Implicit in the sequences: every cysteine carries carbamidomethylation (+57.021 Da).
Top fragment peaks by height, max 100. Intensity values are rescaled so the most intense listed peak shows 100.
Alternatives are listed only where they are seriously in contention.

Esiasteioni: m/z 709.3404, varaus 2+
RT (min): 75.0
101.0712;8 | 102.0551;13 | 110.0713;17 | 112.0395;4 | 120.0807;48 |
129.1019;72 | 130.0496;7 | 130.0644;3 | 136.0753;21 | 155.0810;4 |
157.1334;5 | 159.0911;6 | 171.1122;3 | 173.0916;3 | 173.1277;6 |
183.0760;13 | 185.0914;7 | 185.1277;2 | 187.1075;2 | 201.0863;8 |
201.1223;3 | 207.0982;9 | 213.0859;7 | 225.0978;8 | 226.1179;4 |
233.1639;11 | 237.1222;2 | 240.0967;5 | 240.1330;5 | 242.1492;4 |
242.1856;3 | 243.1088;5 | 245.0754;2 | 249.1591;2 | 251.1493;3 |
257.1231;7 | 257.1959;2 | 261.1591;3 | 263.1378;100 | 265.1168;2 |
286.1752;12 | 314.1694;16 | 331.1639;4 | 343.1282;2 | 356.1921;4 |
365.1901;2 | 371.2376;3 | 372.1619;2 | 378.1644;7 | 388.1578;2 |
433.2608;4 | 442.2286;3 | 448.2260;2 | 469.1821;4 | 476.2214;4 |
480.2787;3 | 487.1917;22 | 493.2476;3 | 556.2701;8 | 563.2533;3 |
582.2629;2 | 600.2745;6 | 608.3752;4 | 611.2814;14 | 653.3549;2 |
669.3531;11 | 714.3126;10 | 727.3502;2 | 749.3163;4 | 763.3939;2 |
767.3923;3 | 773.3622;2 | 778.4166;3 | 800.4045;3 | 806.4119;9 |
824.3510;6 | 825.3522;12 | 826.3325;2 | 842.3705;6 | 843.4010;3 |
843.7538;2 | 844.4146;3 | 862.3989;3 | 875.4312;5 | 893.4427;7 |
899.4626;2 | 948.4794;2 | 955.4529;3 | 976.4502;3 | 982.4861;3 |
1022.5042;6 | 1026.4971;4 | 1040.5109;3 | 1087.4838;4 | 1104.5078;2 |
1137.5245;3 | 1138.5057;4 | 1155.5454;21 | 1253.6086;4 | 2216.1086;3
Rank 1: (ac)-SAIQNLHSFDPF
Confidence in the match: confident, 99%
Modifications: acetylation on the N-terminus; Share of listed intensity explained: 57%; Backbone bonds with an ion: 10 of 11; Protein: Eukaryotic translation initiation factor 1 (Eif1, P48024); Location: 2-13; Species: Mus musculus; Residues the ladder does not order: P11-F12
Ion assignments: [(263.1378, "y(2)+ +PF"), (378.1644, "y(3)+ +D"), (749.3163, "y(6)+ +HSF"), (862.3989, "y(7)+ +L"), (976.4502, "y(8)+ +N"), (1104.5078, "y(9)+ +Q"), (130.0496, "b(1)+ +(ac)-S"), (201.0863, "b(2)+ +A"), (314.1694, "b(3)+ +I"), (442.2286, "b(4)+ +Q"), (556.2701, "b(5)+ +N"), (669.3531, "b(6)+ +L"), (806.4119, "b(7)+ +H"), (893.4427, "b(8)+ +S"), (1040.5109, "b(9)+ +F"), (1155.5454, "b(10)+ +D"), (1087.4838, "y(9)-NH3+"), (183.0760, "b(2)-H2O+"), (875.4312, "b(8)-H2O+"), (1022.5042, "b(9)-H2O+"), (1137.5245, "b(10)-H2O+"), (1138.5057, "b(10)-NH3+"), (102.0551, "a(1)+"), (173.0916, "a(2)+"), (286.1752, "a(3)+"), (778.4166, "a(7)+"), (157.1334, "internal AI-CO"), (185.0914, "internal DP-CO"), (185.1277, "internal AI"), (213.0859, "internal DP"), (225.0978, "internal HS"), (242.1492, "internal IQ"), (243.1088, "internal QN"), (251.1493, "internal LH"), (356.1921, "internal IQN"), (365.1901, "internal NLH"), (372.1619, "internal HSF"), (487.1917, "internal HSFD"), (493.2476, "internal QNLH"), (101.0712, "imm(Q)"), (110.0713, "imm(H)"), (120.0807, "imm(F)")]

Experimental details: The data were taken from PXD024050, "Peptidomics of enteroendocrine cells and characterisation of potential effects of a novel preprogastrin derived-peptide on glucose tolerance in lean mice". Sample source (organism): Mus musculus. Peptidomics of mouse enteroendocrine cells (FACS-purified NeuroD1/YFP-positive cells), gastrointestinal tissue and primary intestinal culture supernatants to identify novel gut-derived peptides. Designs include regional comparison along the gut, basal versus forskolin/IBMX/glucose-stimulated secretion, and lean versus high fat diet-fed mice. Selected candidate peptides were then tested in vivo for effects on glucose tolerance. Prep note: protease digestion skipped. MS/MS acquired on Q Exactive.